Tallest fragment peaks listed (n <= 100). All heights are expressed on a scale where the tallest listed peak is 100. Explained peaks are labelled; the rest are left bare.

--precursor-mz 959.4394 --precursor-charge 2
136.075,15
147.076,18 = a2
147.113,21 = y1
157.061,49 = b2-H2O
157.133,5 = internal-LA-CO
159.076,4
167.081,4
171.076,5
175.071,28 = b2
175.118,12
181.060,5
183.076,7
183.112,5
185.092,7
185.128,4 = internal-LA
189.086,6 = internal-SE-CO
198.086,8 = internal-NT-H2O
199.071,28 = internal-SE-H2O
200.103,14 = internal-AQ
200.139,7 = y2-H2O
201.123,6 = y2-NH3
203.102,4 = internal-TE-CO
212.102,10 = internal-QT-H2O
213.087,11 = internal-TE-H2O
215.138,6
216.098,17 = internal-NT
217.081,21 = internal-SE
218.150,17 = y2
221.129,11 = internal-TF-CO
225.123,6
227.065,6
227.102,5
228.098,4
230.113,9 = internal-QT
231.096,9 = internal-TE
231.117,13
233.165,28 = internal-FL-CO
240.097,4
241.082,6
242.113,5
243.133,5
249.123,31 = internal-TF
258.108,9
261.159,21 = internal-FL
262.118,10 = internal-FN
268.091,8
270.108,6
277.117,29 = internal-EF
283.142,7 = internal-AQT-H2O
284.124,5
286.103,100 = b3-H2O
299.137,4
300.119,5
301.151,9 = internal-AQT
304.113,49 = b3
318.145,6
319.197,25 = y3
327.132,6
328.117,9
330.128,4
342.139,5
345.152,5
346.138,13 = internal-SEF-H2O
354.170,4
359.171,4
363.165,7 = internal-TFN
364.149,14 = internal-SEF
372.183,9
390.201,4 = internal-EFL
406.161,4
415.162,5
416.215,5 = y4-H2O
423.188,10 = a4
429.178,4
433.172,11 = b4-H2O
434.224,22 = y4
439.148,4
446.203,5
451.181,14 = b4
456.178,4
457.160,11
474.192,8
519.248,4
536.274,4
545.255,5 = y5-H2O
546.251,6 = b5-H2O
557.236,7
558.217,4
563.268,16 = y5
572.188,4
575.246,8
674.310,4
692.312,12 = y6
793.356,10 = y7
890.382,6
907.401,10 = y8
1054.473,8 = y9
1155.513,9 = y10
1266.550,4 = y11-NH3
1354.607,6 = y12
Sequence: SSEFLAQTFNTEEDTAK (99%)
Mods: none
Formula: C82H124N20O33
Precursor mass error: +0.1 ppm
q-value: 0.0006
Specificity: one end was not made by the enzyme

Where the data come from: The enzyme used for digestion was trypsin. Dissociation method: HCD.